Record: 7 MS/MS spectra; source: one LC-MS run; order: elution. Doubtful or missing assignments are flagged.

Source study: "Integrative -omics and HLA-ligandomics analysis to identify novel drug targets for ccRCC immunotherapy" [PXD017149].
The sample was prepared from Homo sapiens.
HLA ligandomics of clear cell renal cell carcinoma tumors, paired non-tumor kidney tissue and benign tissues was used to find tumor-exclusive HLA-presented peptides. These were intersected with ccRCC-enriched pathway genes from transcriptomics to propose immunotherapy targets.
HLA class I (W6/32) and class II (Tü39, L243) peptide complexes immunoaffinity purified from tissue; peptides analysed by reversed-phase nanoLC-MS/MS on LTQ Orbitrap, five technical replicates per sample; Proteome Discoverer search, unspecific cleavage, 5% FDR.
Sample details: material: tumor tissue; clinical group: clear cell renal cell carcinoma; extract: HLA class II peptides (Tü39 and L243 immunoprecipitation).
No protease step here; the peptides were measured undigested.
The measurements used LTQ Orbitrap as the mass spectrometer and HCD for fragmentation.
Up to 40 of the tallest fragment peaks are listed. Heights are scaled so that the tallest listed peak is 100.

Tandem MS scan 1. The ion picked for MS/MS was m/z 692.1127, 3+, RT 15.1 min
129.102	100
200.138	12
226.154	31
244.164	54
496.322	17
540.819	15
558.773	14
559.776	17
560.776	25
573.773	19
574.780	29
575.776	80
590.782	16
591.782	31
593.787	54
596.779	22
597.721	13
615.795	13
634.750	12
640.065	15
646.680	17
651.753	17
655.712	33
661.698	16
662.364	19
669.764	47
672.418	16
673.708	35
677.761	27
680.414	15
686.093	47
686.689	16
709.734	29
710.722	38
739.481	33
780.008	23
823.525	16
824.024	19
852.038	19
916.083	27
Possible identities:
* KATKSPAKPKAVKPKAAKPK	leaning, 70%
* KKATKSPAKPKAVKPKAAKP	doubtful, 20%
Peak annotations (first sequence):
129.102 y1-H2O
200.138 b2
226.154 y2-H2O
244.164 y2
739.481 y7
780.008 y15++
823.525 y16++
824.024 y16++ M+1
852.038 b17++
916.083 b18++

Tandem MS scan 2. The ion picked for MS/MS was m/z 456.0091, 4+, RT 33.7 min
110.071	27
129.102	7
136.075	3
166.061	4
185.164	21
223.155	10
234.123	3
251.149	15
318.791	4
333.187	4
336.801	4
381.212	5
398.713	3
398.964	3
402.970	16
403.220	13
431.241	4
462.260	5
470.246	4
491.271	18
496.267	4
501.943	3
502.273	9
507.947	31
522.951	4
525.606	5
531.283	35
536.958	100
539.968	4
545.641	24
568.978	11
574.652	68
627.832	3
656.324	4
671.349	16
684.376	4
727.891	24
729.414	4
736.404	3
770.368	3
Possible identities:
* VLHLLRYRNWHARS	confident, 99%
Modifications: none; Error: +0.1 ppm; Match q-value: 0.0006; Stretches of unproven order: L4-R8, A12-S14
Peak annotations:
110.071 H immonium
136.075 Y immonium
185.164 a2
223.155 int(LH-CO)
251.149 int(LH)
333.187 y3
402.970 y12++++
403.220 y12++++ M+1
431.241 y13++++
470.246 y4
491.271 y11+++
536.958 y12+++
574.652 y13+++
656.324 y5
671.349 y10-NH3++
727.891 y11-NH3++
736.404 y11++
770.368 y6

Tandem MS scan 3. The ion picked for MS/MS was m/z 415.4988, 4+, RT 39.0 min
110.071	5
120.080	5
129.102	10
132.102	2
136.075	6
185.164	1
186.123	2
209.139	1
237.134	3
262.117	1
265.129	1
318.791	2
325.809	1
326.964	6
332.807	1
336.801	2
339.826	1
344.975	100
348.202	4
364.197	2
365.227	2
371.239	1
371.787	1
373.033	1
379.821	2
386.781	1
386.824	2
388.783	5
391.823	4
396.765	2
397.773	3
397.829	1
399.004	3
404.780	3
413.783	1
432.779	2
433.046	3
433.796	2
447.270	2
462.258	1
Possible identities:
* KVHVIFNYKGKNVL	tentative, 60%
* another sequence or form	tentative, 40%
Peak annotations:
110.071 H immonium
120.080 F immonium
132.102 y1
136.075 Y immonium
348.202 b3-NH3
365.227 b3
447.270 b4-NH3

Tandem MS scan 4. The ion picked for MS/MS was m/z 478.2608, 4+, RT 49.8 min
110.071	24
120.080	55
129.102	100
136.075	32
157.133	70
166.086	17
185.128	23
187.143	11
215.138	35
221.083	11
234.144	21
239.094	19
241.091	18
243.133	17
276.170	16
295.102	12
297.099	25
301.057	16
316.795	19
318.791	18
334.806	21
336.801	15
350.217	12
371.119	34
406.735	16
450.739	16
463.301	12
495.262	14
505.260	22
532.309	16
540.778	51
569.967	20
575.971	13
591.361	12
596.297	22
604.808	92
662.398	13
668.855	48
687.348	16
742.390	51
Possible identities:
* ALEIFKQASAFSRASQR	fairly confident, 90%
Modifications: none; Error: -1.5 ppm; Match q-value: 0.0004; Stretches of unproven order: A1-L2, E3-I4, S9-R17
Peak annotations:
120.080 F immonium
157.133 a2
185.128 b2
215.138 int(LE-CO)
243.133 int(LE)
276.170 int(FK)
406.735 b7-H2O++
495.262 y13+++
505.260 y9++
540.778 y10++
575.971 y15+++
596.297 y11-NH3++
604.808 y11++
668.855 y12++
687.348 y6-NH3
742.390 y13++

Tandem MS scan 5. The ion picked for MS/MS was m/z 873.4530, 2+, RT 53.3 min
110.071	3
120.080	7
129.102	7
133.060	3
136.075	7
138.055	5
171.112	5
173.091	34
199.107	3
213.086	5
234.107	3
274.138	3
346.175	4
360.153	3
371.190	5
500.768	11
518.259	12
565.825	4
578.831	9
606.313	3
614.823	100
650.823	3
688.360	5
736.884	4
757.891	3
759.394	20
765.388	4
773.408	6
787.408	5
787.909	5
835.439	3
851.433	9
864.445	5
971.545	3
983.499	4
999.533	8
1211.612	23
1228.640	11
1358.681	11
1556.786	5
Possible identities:
* VEQRIRSFPDFPTPG	fairly confident, 90%
Modifications: none; Error: +1.0 ppm; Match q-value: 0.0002; Stretches of unproven order: V1-E2, Q3-D10, P14-G15
Peak annotations:
120.080 F immonium
171.112 int(PT-CO)
173.091 y2
199.107 int(PT)
213.086 int(PD)
274.138 y3
346.175 int(FPT)
360.153 int(FPD)
371.190 y4
518.259 y5
606.313 b10-NH3++
614.823 b10++
688.360 b11++
736.884 b12++
759.394 y13++
787.408 b13++
787.909 b13++ M+1
864.445 p-H2O++
999.533 b8-NH3
1211.612 b10-NH3
1228.640 b10
1358.681 b11-NH3
1556.786 b13-NH3

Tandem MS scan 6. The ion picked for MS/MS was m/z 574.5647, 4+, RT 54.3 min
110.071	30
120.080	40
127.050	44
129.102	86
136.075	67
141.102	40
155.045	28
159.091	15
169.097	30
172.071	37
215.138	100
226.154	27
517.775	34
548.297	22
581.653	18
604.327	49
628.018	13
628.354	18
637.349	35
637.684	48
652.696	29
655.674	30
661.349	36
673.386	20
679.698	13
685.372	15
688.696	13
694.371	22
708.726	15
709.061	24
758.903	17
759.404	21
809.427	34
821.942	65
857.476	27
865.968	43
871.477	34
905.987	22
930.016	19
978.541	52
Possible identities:
* GNPAPKITWYRNGQRLEVPV	fairly confident, 90%
Modifications: none; Error: +0.6 ppm; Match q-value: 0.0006; Stretches of unproven order: G1-N2, P3-A4, W9-E17, P19-V20
Peak annotations:
136.075 Y immonium
155.045 b2-NH3
159.091 W immonium
172.071 b2
215.138 y2
652.696 y16+++
661.349 b17+++
694.371 b18+++
708.726 y18+++
709.061 y18+++ M+1
758.903 y12++
759.404 y12++ M+1
809.427 y13++
865.968 y14++
930.016 y15++
978.541 y16++

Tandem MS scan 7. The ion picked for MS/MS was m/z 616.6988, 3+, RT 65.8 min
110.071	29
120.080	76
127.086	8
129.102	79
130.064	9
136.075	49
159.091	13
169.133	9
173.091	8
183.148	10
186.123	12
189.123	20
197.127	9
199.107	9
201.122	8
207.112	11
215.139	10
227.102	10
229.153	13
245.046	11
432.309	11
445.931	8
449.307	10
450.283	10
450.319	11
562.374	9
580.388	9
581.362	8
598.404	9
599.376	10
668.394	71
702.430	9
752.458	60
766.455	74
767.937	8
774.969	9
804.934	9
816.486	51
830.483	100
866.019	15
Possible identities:
* GAQELLRVLRAQPVQVA	tentative, 60%
* another sequence or form	tentative, 40%
Peak annotations:
189.123 y2
668.394 b12++
766.455 b14++
830.483 b15++